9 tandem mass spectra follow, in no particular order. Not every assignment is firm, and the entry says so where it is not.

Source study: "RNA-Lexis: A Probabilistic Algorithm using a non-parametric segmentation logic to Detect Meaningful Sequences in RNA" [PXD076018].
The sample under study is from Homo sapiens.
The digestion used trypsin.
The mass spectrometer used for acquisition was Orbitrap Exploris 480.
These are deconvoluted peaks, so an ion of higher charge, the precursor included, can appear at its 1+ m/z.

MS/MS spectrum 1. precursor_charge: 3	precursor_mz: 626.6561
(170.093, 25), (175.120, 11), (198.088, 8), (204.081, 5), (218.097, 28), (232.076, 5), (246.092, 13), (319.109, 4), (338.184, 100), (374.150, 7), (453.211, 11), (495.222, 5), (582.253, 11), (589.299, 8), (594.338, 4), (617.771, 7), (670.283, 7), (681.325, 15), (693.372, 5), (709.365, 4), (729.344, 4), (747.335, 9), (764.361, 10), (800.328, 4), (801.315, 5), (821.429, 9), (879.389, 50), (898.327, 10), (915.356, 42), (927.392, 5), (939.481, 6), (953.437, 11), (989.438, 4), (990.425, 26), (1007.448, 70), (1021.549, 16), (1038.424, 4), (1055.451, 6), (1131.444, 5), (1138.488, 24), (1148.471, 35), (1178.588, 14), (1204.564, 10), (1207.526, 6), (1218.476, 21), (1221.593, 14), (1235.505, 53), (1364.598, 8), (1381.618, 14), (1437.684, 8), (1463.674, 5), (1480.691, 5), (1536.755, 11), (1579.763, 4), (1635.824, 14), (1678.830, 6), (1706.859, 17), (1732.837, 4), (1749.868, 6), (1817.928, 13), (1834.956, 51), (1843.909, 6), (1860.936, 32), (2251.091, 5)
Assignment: KAVIDFKSNGHIYDN(+0.98)R (speculative, 30%); or something unlisted (fair, 70%)
Labelled peaks:
(170.093, 25) <unassigned>, (175.120, 11) <y1>, (198.088, 8) <unassigned>, (204.081, 5) <unassigned>, (218.097, 28) <unassigned>, (232.076, 5) <unassigned>, (246.092, 13) <unassigned>, (319.109, 4) <unassigned>, (338.184, 100) <unassigned>, (374.150, 7) <unassigned>, (453.211, 11) <unassigned>, (495.222, 5) <y8++>, (582.253, 11) <unassigned>, (589.299, 8) <unassigned>, (594.338, 4) <unassigned>, (617.771, 7) <unassigned>, (670.283, 7) <unassigned>, (681.325, 15) <y5>, (693.372, 5) <unassigned>, (709.365, 4) <unassigned>, (729.344, 4) <unassigned>, (747.335, 9) <unassigned>, (764.361, 10) <unassigned>, (800.328, 4) <unassigned>, (801.315, 5) <unassigned>, (821.429, 9) <unassigned>, (879.389, 50) <unassigned>, (898.327, 10) <unassigned>, (915.356, 42) <unassigned>, (927.392, 5) <unassigned>, (939.481, 6) <p++>, (953.437, 11) <unassigned>, (989.438, 4) <y8>, (990.425, 26) <unassigned>, (1007.448, 70) <unassigned>, (1021.549, 16) <unassigned>, (1038.424, 4) <unassigned>, (1055.451, 6) <unassigned>, (1131.444, 5) <unassigned>, (1138.488, 24) <unassigned>, (1148.471, 35) <unassigned>, (1178.588, 14) <unassigned>, (1204.564, 10) <y10>, (1207.526, 6) <unassigned>, (1218.476, 21) <unassigned>, (1221.593, 14) <unassigned>, (1235.505, 53) <unassigned>, (1364.598, 8) <unassigned>, (1381.618, 14) <unassigned>, (1437.684, 8) <unassigned>, (1463.674, 5) <unassigned>, (1480.691, 5) <unassigned>, (1536.755, 11) <unassigned>, (1579.763, 4) <y13>, (1635.824, 14) <unassigned>, (1678.830, 6) <y14>, (1706.859, 17) <unassigned>, (1732.837, 4) <y15-NH3>, (1749.868, 6) <y15>, (1817.928, 13) <unassigned>, (1834.956, 51) <unassigned>, (1843.909, 6) <unassigned>, (1860.936, 32) <unassigned>, (2251.091, 5) <unassigned>

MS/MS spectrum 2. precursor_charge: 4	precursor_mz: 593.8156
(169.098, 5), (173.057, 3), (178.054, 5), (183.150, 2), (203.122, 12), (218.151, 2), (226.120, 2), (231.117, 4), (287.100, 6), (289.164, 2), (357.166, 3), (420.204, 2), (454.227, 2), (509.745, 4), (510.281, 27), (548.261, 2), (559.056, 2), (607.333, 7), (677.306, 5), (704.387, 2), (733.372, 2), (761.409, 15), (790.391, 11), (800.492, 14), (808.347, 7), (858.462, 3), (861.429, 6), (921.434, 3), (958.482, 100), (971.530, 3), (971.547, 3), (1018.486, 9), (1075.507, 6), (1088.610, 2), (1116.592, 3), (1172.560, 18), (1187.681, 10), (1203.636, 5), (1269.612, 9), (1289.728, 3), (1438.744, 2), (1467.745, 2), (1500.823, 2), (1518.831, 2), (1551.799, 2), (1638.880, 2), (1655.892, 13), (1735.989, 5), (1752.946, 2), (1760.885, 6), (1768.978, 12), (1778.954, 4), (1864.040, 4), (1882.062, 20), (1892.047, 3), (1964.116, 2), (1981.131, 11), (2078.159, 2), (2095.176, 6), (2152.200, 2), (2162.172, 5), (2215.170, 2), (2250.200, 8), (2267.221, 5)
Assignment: DGNVLLH(+57.02)EMQIQHPTASLIAK (speculative, 20%); or DGNVLLHEM(+57.02)QIQHPTASLIAK (speculative, 5%); or DGNVLLHE(+57.02)MQIQHPTASLIAK (speculative, 5%); or something unlisted (fair, 70%)
The fragments leave the site open.
Labelled peaks for the leading candidate:
(169.098, 5) <unassigned>, (173.057, 3) <b2>, (178.054, 5) <unassigned>, (183.150, 2) <unassigned>, (203.122, 12) <unassigned>, (218.151, 2) <y2>, (226.120, 2) <unassigned>, (231.117, 4) <unassigned>, (287.100, 6) <b3>, (289.164, 2) <unassigned>, (357.166, 3) <unassigned>, (420.204, 2) <unassigned>, (454.227, 2) <unassigned>, (509.745, 4) <unassigned>, (510.281, 27) <unassigned>, (548.261, 2) <unassigned>, (559.056, 2) <unassigned>, (607.333, 7) <unassigned>, (677.306, 5) <unassigned>, (704.387, 2) <unassigned>, (733.372, 2) <unassigned>, (761.409, 15) <unassigned>, (790.391, 11) <unassigned>, (800.492, 14) <y8>, (808.347, 7) <unassigned>, (858.462, 3) <unassigned>, (861.429, 6) <unassigned>, (921.434, 3) <unassigned>, (958.482, 100) <unassigned>, (971.530, 3) <unassigned>, (971.547, 3) <unassigned>, (1018.486, 9) <unassigned>, (1075.507, 6) <unassigned>, (1088.610, 2) <unassigned>, (1116.592, 3) <unassigned>, (1172.560, 18) <unassigned>, (1187.681, 10) <unassigned>, (1203.636, 5) <unassigned>, (1269.612, 9) <unassigned>, (1289.728, 3) <y12-NH3>, (1438.744, 2) <unassigned>, (1467.745, 2) <unassigned>, (1500.823, 2) <unassigned>, (1518.831, 2) <unassigned>, (1551.799, 2) <unassigned>, (1638.880, 2) <unassigned>, (1655.892, 13) <unassigned>, (1735.989, 5) <unassigned>, (1752.946, 2) <unassigned>, (1760.885, 6) <unassigned>, (1768.978, 12) <unassigned>, (1778.954, 4) <unassigned>, (1864.040, 4) <unassigned>, (1882.062, 20) <unassigned>, (1892.047, 3) <unassigned>, (1964.116, 2) <unassigned>, (1981.131, 11) <unassigned>, (2078.159, 2) <unassigned>, (2095.176, 6) <unassigned>, (2152.200, 2) <unassigned>, (2162.172, 5) <unassigned>, (2215.170, 2) <unassigned>, (2250.200, 8) <unassigned>, (2267.221, 5) <unassigned>

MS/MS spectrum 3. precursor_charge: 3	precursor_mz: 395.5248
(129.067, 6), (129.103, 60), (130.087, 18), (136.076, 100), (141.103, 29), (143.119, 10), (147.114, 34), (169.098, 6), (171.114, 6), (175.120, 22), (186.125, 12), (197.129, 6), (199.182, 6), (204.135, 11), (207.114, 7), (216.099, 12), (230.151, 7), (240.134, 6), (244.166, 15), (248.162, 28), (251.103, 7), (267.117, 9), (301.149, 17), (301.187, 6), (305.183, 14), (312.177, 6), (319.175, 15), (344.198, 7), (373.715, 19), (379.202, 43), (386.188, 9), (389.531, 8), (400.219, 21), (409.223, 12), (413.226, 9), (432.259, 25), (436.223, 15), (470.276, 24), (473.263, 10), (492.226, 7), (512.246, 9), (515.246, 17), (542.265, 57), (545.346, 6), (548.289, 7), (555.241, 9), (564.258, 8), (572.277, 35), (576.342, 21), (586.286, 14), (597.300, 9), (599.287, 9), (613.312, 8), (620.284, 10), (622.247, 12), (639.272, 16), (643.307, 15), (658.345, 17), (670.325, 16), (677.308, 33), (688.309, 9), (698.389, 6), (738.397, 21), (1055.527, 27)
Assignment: (+57.02)-KDVDGAYMTK (tentative, 55%); or K(+57.02)DVDGAYMTK (speculative, 20%); or something unlisted (speculative, 25%)
The fragments leave the site open.
Labelled peaks for the leading candidate:
(129.067, 6) <internal GA>, (129.103, 60) <y1-H2O>, (130.087, 18) <y1-NH3>, (136.076, 100) <imm. Y>, (141.103, 29) <unassigned>, (143.119, 10) <unassigned>, (147.114, 34) <y1>, (169.098, 6) <unassigned>, (171.114, 6) <unassigned>, (175.120, 22) <unassigned>, (186.125, 12) <b1>, (197.129, 6) <unassigned>, (199.182, 6) <unassigned>, (204.135, 11) <unassigned>, (207.114, 7) <unassigned>, (216.099, 12) <unassigned>, (230.151, 7) <y2-H2O>, (240.134, 6) <unassigned>, (244.166, 15) <unassigned>, (248.162, 28) <y2>, (251.103, 7) <unassigned>, (267.117, 9) <unassigned>, (301.149, 17) <b2>, (301.187, 6) <unassigned>, (305.183, 14) <unassigned>, (312.177, 6) <unassigned>, (319.175, 15) <unassigned>, (344.198, 7) <unassigned>, (373.715, 19) <unassigned>, (379.202, 43) <y3>, (386.188, 9) <unassigned>, (389.531, 8) <unassigned>, (400.219, 21) <b3>, (409.223, 12) <unassigned>, (413.226, 9) <unassigned>, (432.259, 25) <unassigned>, (436.223, 15) <unassigned>, (470.276, 24) <unassigned>, (473.263, 10) <unassigned>, (492.226, 7) <unassigned>, (512.246, 9) <unassigned>, (515.246, 17) <b4>, (542.265, 57) <y4>, (545.346, 6) <unassigned>, (548.289, 7) <unassigned>, (555.241, 9) <b5-NH3>, (564.258, 8) <unassigned>, (572.277, 35) <b5>, (576.342, 21) <unassigned>, (586.286, 14) <unassigned>, (597.300, 9) <unassigned>, (599.287, 9) <unassigned>, (613.312, 8) <y5>, (620.284, 10) <unassigned>, (622.247, 12) <unassigned>, (639.272, 16) <unassigned>, (643.307, 15) <b6>, (658.345, 17) <unassigned>, (670.325, 16) <y6>, (677.308, 33) <unassigned>, (688.309, 9) <unassigned>, (698.389, 6) <unassigned>, (738.397, 21) <unassigned>, (1055.527, 27) <unassigned>

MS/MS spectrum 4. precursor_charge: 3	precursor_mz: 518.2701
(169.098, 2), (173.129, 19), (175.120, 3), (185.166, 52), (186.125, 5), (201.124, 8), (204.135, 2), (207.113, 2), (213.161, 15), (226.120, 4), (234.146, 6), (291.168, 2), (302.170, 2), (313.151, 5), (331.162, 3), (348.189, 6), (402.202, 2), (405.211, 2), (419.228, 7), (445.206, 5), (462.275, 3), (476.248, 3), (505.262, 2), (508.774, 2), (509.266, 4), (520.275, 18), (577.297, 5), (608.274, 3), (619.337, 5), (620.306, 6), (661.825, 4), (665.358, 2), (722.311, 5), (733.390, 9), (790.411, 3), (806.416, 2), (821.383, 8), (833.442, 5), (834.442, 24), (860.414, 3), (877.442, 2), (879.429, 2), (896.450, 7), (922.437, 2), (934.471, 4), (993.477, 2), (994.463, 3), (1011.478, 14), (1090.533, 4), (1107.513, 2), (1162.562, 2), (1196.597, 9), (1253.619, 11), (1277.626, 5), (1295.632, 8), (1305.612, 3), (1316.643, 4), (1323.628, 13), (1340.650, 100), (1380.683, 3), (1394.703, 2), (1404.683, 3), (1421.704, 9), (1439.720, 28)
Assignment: IVSGK(+57.02)DYNVTANSK (fair, 75%); or something unlisted (speculative, 25%)
Labelled peaks:
(169.098, 2) <unassigned>, (173.129, 19) <internal VT-CO>, (175.120, 3) <unassigned>, (185.166, 52) <a2>, (186.125, 5) <unassigned>, (201.124, 8) <internal VT>, (204.135, 2) <unassigned>, (207.113, 2) <unassigned>, (213.161, 15) <b2>, (226.120, 4) <unassigned>, (234.146, 6) <y2>, (291.168, 2) <unassigned>, (302.170, 2) <unassigned>, (313.151, 5) <unassigned>, (331.162, 3) <y3-NH3>, (348.189, 6) <y3>, (402.202, 2) <y4-NH3>, (405.211, 2) <unassigned>, (419.228, 7) <y4>, (445.206, 5) <internal SGK(+57.02)D>, (462.275, 3) <unassigned>, (476.248, 3) <unassigned>, (505.262, 2) <unassigned>, (508.774, 2) <unassigned>, (509.266, 4) <unassigned>, (520.275, 18) <y5>, (577.297, 5) <unassigned>, (608.274, 3) <unassigned>, (619.337, 5) <unassigned>, (620.306, 6) <unassigned>, (661.825, 4) <y12-H2O++>, (665.358, 2) <unassigned>, (722.311, 5) <unassigned>, (733.390, 9) <y7>, (790.411, 3) <unassigned>, (806.416, 2) <unassigned>, (821.383, 8) <unassigned>, (833.442, 5) <unassigned>, (834.442, 24) <unassigned>, (860.414, 3) <unassigned>, (877.442, 2) <unassigned>, (879.429, 2) <y8-NH3>, (896.450, 7) <y8>, (922.437, 2) <unassigned>, (934.471, 4) <b8>, (993.477, 2) <y9-H2O>, (994.463, 3) <unassigned>, (1011.478, 14) <y9>, (1090.533, 4) <unassigned>, (1107.513, 2) <unassigned>, (1162.562, 2) <unassigned>, (1196.597, 9) <y10>, (1253.619, 11) <y11>, (1277.626, 5) <unassigned>, (1295.632, 8) <unassigned>, (1305.612, 3) <unassigned>, (1316.643, 4) <unassigned>, (1323.628, 13) <y12-NH3>, (1340.650, 100) <y12>, (1380.683, 3) <unassigned>, (1394.703, 2) <unassigned>, (1404.683, 3) <unassigned>, (1421.704, 9) <y13-H2O>, (1439.720, 28) <y13>

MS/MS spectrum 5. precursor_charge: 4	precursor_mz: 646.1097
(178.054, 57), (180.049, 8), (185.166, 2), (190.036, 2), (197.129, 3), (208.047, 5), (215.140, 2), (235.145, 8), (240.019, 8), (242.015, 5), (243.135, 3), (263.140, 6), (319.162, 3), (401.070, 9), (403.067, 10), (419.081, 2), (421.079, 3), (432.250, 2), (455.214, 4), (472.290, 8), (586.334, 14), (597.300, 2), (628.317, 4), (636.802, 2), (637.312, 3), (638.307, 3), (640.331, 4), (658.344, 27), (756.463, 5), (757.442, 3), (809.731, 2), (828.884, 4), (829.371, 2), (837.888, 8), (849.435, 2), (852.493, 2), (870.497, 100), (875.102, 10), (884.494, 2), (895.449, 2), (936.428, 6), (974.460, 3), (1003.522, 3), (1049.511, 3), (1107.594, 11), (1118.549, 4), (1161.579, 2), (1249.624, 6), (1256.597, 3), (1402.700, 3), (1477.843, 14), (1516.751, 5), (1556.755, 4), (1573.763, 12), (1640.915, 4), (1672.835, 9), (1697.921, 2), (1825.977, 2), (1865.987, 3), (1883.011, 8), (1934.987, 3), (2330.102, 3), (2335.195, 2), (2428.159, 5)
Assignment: unidentified

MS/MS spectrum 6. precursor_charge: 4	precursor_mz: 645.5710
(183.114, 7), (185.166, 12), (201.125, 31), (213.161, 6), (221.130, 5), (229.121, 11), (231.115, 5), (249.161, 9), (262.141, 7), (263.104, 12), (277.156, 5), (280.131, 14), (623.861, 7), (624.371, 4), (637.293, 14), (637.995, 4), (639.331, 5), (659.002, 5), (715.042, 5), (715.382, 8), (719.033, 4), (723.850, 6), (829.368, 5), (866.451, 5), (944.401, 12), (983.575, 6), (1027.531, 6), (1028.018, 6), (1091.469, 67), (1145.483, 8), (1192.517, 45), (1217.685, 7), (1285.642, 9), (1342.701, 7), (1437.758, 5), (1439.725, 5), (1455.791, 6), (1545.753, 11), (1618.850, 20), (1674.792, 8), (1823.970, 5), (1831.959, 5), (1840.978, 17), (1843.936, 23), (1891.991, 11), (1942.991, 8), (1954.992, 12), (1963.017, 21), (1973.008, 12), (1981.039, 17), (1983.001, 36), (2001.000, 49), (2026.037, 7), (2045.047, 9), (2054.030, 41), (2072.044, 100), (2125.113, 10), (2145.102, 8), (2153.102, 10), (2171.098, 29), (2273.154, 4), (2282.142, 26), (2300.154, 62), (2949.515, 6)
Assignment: EVLAGRPLFPHVLC(+57.02)HNC(+57.02)AVEFN (fair, 80%); or something unlisted (speculative, 20%)
Labelled peaks:
(183.114, 7) <unassigned>, (185.166, 12) <internal VL-CO>, (201.125, 31) <a2>, (213.161, 6) <internal VL>, (221.130, 5) <unassigned>, (229.121, 11) <b2>, (231.115, 5) <unassigned>, (249.161, 9) <unassigned>, (262.141, 7) <unassigned>, (263.104, 12) <y2-NH3>, (277.156, 5) <unassigned>, (280.131, 14) <y2>, (623.861, 7) <unassigned>, (624.371, 4) <unassigned>, (637.293, 14) <unassigned>, (637.995, 4) <unassigned>, (639.331, 5) <unassigned>, (659.002, 5) <unassigned>, (715.042, 5) <unassigned>, (715.382, 8) <unassigned>, (719.033, 4) <unassigned>, (723.850, 6) <unassigned>, (829.368, 5) <unassigned>, (866.451, 5) <unassigned>, (944.401, 12) <unassigned>, (983.575, 6) <b9>, (1027.531, 6) <b18-H2O++>, (1028.018, 6) <b18-NH3++>, (1091.469, 67) <unassigned>, (1145.483, 8) <unassigned>, (1192.517, 45) <unassigned>, (1217.685, 7) <b11>, (1285.642, 9) <unassigned>, (1342.701, 7) <unassigned>, (1437.758, 5) <unassigned>, (1439.725, 5) <unassigned>, (1455.791, 6) <unassigned>, (1545.753, 11) <unassigned>, (1618.850, 20) <unassigned>, (1674.792, 8) <unassigned>, (1823.970, 5) <unassigned>, (1831.959, 5) <unassigned>, (1840.978, 17) <b16>, (1843.936, 23) <unassigned>, (1891.991, 11) <unassigned>, (1942.991, 8) <unassigned>, (1954.992, 12) <unassigned>, (1963.017, 21) <unassigned>, (1973.008, 12) <a17>, (1981.039, 17) <unassigned>, (1983.001, 36) <b17-H2O>, (2001.000, 49) <b17>, (2026.037, 7) <unassigned>, (2045.047, 9) <unassigned>, (2054.030, 41) <b18-H2O>, (2072.044, 100) <b18>, (2125.113, 10) <unassigned>, (2145.102, 8) <unassigned>, (2153.102, 10) <b19-H2O>, (2171.098, 29) <b19>, (2273.154, 4) <unassigned>, (2282.142, 26) <b20-H2O>, (2300.154, 62) <b20>, (2949.515, 6) <unassigned>

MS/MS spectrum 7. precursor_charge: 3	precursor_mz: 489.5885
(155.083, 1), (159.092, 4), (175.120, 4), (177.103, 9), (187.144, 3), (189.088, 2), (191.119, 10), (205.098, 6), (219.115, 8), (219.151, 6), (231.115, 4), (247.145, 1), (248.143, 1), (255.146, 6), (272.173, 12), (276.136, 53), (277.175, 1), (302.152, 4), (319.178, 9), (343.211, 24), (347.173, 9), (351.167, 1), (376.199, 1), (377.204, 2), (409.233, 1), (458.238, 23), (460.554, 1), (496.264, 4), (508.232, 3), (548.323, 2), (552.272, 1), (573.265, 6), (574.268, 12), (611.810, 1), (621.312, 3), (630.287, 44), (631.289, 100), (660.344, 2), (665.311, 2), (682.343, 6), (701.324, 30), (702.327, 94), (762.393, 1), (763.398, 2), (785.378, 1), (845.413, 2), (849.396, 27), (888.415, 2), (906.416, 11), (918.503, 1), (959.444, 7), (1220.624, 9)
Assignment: unknown

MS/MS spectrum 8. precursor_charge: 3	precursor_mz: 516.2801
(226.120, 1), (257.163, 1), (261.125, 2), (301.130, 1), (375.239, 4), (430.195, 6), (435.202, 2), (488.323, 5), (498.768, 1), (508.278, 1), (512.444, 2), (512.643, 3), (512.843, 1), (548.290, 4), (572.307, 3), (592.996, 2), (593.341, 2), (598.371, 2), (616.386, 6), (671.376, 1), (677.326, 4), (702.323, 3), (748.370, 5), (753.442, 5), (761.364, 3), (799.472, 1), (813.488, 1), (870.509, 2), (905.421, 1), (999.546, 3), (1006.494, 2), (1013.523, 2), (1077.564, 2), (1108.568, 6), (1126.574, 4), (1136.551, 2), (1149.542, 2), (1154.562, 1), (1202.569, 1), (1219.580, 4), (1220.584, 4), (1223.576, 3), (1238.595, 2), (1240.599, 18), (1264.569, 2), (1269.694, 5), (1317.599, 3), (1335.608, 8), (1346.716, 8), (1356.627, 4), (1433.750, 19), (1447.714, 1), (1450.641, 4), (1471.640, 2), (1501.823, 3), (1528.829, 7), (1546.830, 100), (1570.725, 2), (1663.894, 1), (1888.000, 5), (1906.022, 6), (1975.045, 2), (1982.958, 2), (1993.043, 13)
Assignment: LSDK(+57.02)GLKAELMER (tentative, 55%); or LSD(+57.02)KGLKAELMER (speculative, 10%); or something unlisted (speculative, 35%)
The fragments leave the site open.
Labelled peaks for the leading candidate:
(226.120, 1) <unassigned>, (257.163, 1) <unassigned>, (261.125, 2) <unassigned>, (301.130, 1) <unassigned>, (375.239, 4) <unassigned>, (430.195, 6) <unassigned>, (435.202, 2) <y3>, (488.323, 5) <unassigned>, (498.768, 1) <unassigned>, (508.278, 1) <unassigned>, (512.444, 2) <unassigned>, (512.643, 3) <unassigned>, (512.843, 1) <unassigned>, (548.290, 4) <y4>, (572.307, 3) <unassigned>, (592.996, 2) <unassigned>, (593.341, 2) <unassigned>, (598.371, 2) <unassigned>, (616.386, 6) <unassigned>, (671.376, 1) <b6>, (677.326, 4) <y5>, (702.323, 3) <unassigned>, (748.370, 5) <y6>, (753.442, 5) <unassigned>, (761.364, 3) <unassigned>, (799.472, 1) <b7>, (813.488, 1) <unassigned>, (870.509, 2) <b8>, (905.421, 1) <unassigned>, (999.546, 3) <b9>, (1006.494, 2) <unassigned>, (1013.523, 2) <unassigned>, (1077.564, 2) <unassigned>, (1108.568, 6) <unassigned>, (1126.574, 4) <unassigned>, (1136.551, 2) <unassigned>, (1149.542, 2) <unassigned>, (1154.562, 1) <unassigned>, (1202.569, 1) <unassigned>, (1219.580, 4) <unassigned>, (1220.584, 4) <unassigned>, (1223.576, 3) <unassigned>, (1238.595, 2) <unassigned>, (1240.599, 18) <unassigned>, (1264.569, 2) <unassigned>, (1269.694, 5) <unassigned>, (1317.599, 3) <unassigned>, (1335.608, 8) <unassigned>, (1346.716, 8) <y11>, (1356.627, 4) <unassigned>, (1433.750, 19) <y12>, (1447.714, 1) <unassigned>, (1450.641, 4) <unassigned>, (1471.640, 2) <unassigned>, (1501.823, 3) <unassigned>, (1528.829, 7) <unassigned>, (1546.830, 100) <p>, (1570.725, 2) <unassigned>, (1663.894, 1) <unassigned>, (1888.000, 5) <unassigned>, (1906.022, 6) <unassigned>, (1975.045, 2) <unassigned>, (1982.958, 2) <unassigned>, (1993.043, 13) <unassigned>

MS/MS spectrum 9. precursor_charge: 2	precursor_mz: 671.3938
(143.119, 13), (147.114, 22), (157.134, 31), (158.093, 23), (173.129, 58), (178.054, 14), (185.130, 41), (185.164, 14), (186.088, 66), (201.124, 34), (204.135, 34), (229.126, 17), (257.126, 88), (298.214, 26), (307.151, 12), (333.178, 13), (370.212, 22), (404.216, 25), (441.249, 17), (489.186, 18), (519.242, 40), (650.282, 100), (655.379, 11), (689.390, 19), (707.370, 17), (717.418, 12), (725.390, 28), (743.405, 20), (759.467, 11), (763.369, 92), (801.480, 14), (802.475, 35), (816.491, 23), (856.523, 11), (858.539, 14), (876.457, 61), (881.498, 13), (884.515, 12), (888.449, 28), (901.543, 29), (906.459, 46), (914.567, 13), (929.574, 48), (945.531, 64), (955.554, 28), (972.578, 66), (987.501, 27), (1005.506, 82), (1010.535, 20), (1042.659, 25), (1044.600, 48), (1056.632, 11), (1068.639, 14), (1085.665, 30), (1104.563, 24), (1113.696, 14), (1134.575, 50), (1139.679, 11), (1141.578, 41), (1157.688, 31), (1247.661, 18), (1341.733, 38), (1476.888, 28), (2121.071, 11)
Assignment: NAAIAVLEELK(+43.01)K (good, 90%)
Formula: C59H104N16O19
Theoretical neutral mass: 1340.7664 Da
From protein: Double-stranded RNA-binding protein Staufen homolog 1 (STAU1, O95793)
Labelled peaks:
(143.119, 13) <unassigned>, (147.114, 22) <y1>, (157.134, 31) <unassigned>, (158.093, 23) <a2>, (173.129, 58) <unassigned>, (178.054, 14) <unassigned>, (185.130, 41) <unassigned>, (185.164, 14) <unassigned>, (186.088, 66) <b2>, (201.124, 34) <unassigned>, (204.135, 34) <unassigned>, (229.126, 17) <unassigned>, (257.126, 88) <b3>, (298.214, 26) <unassigned>, (307.151, 12) <unassigned>, (333.178, 13) <unassigned>, (370.212, 22) <b4>, (404.216, 25) <unassigned>, (441.249, 17) <b5>, (489.186, 18) <unassigned>, (519.242, 40) <unassigned>, (650.282, 100) <unassigned>, (655.379, 11) <unassigned>, (689.390, 19) <y5>, (707.370, 17) <unassigned>, (717.418, 12) <unassigned>, (725.390, 28) <unassigned>, (743.405, 20) <unassigned>, (759.467, 11) <unassigned>, (763.369, 92) <unassigned>, (801.480, 14) <unassigned>, (802.475, 35) <y6>, (816.491, 23) <unassigned>, (856.523, 11) <unassigned>, (858.539, 14) <unassigned>, (876.457, 61) <unassigned>, (881.498, 13) <unassigned>, (884.515, 12) <y7-NH3>, (888.449, 28) <unassigned>, (901.543, 29) <y7>, (906.459, 46) <unassigned>, (914.567, 13) <unassigned>, (929.574, 48) <unassigned>, (945.531, 64) <unassigned>, (955.554, 28) <y8-NH3>, (972.578, 66) <y8>, (987.501, 27) <unassigned>, (1005.506, 82) <unassigned>, (1010.535, 20) <unassigned>, (1042.659, 25) <unassigned>, (1044.600, 48) <unassigned>, (1056.632, 11) <unassigned>, (1068.639, 14) <y9-NH3>, (1085.665, 30) <y9>, (1104.563, 24) <unassigned>, (1113.696, 14) <unassigned>, (1134.575, 50) <unassigned>, (1139.679, 11) <y10-NH3>, (1141.578, 41) <unassigned>, (1157.688, 31) <unassigned>, (1247.661, 18) <unassigned>, (1341.733, 38) <unassigned>, (1476.888, 28) <unassigned>, (2121.071, 11) <unassigned>